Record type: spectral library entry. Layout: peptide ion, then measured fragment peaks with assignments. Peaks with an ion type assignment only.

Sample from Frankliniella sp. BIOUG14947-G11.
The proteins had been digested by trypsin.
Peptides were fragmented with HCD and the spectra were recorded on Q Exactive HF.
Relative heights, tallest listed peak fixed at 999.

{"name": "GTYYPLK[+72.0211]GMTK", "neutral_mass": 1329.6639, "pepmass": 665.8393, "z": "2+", "mz_array": [846.473, 136.076, 304.129, 1009.532, 423.741, 436.223, 322.139, 636.336, 749.420, 411.260, 1172.605, 828.461, 505.273, 991.523, 159.076, 248.161, 468.280], "intensity_array": [999, 690, 401, 216, 211, 128, 121, 97, 74, 47, 44, 39, 35, 29, 29, 28, 24], "assignment": ["y7+", "immonium Y", "b3-H2O+", "y8+", "y7++", "y4+", "b3+", "y5+", "y6+", "internal-PLK[+72.0211]", "y9+", "y7-H2O+", "y8++", "y8-H2O+", "b2+", "y2+", "internal-PLK[+72.0211]G"]}
Match probability: 0.90

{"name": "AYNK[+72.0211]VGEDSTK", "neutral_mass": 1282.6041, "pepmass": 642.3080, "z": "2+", "mz_array": [636.282, 735.349, 207.113, 1049.506, 136.076, 935.462, 549.267, 315.166, 129.102, 1032.484, 235.107, 147.113, 450.218], "intensity_array": [999, 806, 452, 428, 398, 305, 255, 247, 188, 163, 162, 143, 142], "assignment": ["y6+", "y7+", "a2+", "y9+", "immonium Y", "y8+", "b4+", "internal-NK[+72.0211]", "y1-H2O+", "y9-NH3+", "b2+", "y1+", "y4+"]}
Match probability: 0.90

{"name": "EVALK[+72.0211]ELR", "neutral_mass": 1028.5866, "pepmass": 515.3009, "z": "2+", "mz_array": [801.483, 617.361, 201.123, 730.446, 417.246, 365.727, 288.202, 157.133, 229.118, 401.244, 211.107, 175.119, 282.145, 185.128], "intensity_array": [999, 961, 739, 368, 291, 286, 277, 233, 227, 174, 168, 160, 131, 120], "assignment": ["y6+", "y4+", "a2+", "y5+", "y3+", "y5++", "y2+", "internal-AL-CO", "b2+", "y6++", "b2-H2O+", "y1+", "b3-H2O+", "internal-AL"]}
Match probability: 0.90